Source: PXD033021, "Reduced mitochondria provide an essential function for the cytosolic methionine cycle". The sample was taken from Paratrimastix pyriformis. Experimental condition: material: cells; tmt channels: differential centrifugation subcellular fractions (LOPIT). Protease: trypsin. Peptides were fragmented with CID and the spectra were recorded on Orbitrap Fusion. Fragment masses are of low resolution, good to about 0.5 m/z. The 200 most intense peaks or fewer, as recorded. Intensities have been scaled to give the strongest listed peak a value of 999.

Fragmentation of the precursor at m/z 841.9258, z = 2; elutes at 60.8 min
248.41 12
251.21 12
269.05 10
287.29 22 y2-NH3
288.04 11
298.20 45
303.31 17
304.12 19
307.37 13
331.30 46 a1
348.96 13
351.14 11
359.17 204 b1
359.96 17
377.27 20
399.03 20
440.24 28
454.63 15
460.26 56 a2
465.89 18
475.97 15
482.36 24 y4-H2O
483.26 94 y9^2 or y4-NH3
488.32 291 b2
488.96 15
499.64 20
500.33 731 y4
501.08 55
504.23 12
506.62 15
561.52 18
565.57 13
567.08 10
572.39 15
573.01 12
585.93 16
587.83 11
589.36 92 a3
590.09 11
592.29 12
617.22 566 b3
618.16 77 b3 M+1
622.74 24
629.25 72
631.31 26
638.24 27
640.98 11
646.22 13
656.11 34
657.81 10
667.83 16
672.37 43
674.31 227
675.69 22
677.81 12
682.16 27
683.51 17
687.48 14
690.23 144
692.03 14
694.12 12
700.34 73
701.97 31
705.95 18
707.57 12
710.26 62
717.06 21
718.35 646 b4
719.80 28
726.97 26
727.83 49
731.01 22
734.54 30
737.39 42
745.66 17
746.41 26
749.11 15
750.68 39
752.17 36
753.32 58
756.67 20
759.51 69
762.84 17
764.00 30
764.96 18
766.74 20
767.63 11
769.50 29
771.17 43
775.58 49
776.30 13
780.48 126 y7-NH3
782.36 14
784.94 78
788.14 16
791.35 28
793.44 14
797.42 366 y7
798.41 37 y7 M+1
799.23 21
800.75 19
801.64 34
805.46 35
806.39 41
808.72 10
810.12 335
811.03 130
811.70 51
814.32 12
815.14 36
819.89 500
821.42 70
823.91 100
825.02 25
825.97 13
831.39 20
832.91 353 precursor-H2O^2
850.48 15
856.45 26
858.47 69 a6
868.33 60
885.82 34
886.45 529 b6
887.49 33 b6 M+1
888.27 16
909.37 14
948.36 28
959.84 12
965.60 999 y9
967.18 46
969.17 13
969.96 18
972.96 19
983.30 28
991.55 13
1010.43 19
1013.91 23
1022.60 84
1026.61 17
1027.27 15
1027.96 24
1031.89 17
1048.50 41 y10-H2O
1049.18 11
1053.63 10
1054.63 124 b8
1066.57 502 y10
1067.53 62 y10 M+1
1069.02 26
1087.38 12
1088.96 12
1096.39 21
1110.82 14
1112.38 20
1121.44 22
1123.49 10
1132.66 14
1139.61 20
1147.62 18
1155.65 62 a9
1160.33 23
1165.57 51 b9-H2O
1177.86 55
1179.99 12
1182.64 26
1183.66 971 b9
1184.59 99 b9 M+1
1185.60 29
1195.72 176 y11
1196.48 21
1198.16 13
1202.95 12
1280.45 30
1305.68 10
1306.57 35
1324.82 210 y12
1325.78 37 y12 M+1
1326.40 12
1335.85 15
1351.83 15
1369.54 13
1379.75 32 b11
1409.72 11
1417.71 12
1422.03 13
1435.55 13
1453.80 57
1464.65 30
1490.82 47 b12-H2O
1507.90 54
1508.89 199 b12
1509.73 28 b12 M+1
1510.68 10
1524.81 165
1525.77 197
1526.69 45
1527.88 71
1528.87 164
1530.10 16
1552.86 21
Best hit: [TMT6plex]-EEETPAPAEPVER
Match probability: 99%
PTMs: a TMT 6/10/11-plex tag on the N-terminus
Molecular formula: C69[13C]4H116N17[15N]O27
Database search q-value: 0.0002
Protein: Calnexin (PAPYR_413, A0ABQ8UVM9)
Position in protein: 988-1000
Residues whose order the peaks leave open: P5-A6, P7-A8, P10-V11